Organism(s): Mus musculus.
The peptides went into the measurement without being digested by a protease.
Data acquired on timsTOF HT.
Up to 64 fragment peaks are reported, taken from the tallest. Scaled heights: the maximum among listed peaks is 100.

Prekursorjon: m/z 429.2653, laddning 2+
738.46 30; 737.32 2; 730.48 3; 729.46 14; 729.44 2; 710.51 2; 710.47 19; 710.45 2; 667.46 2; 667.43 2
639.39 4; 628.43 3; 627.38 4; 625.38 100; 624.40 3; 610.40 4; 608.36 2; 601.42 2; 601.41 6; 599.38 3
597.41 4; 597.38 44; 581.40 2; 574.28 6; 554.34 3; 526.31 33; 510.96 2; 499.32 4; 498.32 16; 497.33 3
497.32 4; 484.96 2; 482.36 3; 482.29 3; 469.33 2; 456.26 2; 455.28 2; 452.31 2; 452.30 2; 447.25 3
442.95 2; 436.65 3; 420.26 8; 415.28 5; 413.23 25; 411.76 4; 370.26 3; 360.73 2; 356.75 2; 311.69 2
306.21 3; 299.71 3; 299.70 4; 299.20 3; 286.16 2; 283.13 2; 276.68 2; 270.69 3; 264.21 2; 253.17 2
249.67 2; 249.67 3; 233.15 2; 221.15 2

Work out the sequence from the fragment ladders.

The precursor ion at m/z 429.2653 carries charge 2+, so its neutral mass is 856.516 Da.

Start at 19.018 (water plus a proton) and follow the y series from the C-terminus:
y2 233.15: +214.13 = a gap consistent with L/I + T
y? 601.41: +368.26 = a gap (residues unknown)
y? 729.46: +128.05 = Q
From: last y ion; to: whole peptide (MH+); difference: 128.06 = a gap consistent with Q, or A + G

b series | from N-terminus | start H+ (1.007):
b? 413.23: +412.22 = a gap (residues unknown)
b? 526.31: +113.08 = L/I
b? 625.38: +99.07 = V
b? 738.46: +113.08 = L/I
Spacing between the final b ion and MH+ minus water: 101.05 = T

The complement of y 601.41 lies 156.11 from b 413.23: R

Reading, N- to C-terminus: [128.06]QRLVLT (unresolved stretches are given as masses). Read L as L or I.

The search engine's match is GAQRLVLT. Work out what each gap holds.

GA weighs 128.059, for the gap of 128.06.
Peptide mass: 856.513 Da (calculated).

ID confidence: 99%
Assigned peaks:
ion	m/z
y2	233.15
b7-H2O²⁺	360.73
b4	413.23
precursor-H2O²⁺	420.26
a5	498.32
b5	526.31
a6	597.38
y5	601.41
b6-NH3	608.36
b6	625.38
a7	710.47
y6	729.46
b7	738.46